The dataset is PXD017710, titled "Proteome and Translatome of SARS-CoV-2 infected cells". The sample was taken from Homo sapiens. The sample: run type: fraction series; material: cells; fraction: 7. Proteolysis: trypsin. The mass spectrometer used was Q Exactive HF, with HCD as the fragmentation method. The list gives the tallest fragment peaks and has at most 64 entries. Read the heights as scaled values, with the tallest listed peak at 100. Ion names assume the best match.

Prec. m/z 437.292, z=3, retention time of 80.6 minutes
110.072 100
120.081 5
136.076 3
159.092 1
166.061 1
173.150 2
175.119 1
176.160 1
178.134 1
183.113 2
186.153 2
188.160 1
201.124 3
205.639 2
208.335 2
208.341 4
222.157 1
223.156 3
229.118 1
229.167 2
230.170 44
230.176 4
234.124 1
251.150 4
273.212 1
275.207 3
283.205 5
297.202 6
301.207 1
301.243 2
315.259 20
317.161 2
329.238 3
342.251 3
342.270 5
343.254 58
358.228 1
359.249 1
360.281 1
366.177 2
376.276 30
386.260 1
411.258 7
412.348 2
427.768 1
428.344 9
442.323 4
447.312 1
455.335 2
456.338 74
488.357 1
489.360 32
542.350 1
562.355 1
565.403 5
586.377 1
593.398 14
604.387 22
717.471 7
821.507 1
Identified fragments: 110.072 -> immonium H, 201.124 -> int(LD-CO), 223.156 -> int(IH-CO), 229.118 -> int(LD), 230.170 -> whole tag, 251.150 -> int(IH), 297.202 -> b3²⁺, 315.259 -> a1, 343.254 -> b1, 359.249 -> y1-NH3, 366.177 -> int(HLD), 376.276 -> y1, 411.258 -> b5²⁺, 427.768 -> y5²⁺, 428.344 -> a2, 456.338 -> b2, 489.360 -> y2, 565.403 -> a3, 586.377 -> y3-H2O, 593.398 -> b3, 604.387 -> y3, 717.471 -> y4, 821.507 -> b5
Matches:
#1 (tmt)-IIHLDLK(tmt): moderate, 65%
#2 (tmt)-ILHLDLK(tmt): very low, 25%
#3 (tmt)-LLHLDLK(tmt): very low, 5%
These differ only by I and L, which have the same mass.